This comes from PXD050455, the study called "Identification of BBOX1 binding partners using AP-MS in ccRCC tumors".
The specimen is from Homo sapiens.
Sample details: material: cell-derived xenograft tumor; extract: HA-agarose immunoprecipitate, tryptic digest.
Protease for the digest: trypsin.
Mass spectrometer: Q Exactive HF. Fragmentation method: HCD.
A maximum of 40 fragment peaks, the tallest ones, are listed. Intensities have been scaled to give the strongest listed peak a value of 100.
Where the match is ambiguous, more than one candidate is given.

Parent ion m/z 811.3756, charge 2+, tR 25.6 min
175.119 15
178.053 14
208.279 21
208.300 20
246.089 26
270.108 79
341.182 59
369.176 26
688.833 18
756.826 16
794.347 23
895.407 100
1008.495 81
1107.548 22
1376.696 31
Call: MNPGDVITFD(+57.02)NWR
Match confidence: likely, 70%
Not ruled out: none close
Fragment assignments: {"175.12": "y1", "246.09": "b2", "270.11": "int. PGD", "369.18": "int. PGDV", "688.83": "y11^2+", "794.35": "y5", "895.41": "y6", "1008.50": "y7", "1107.55": "y8"}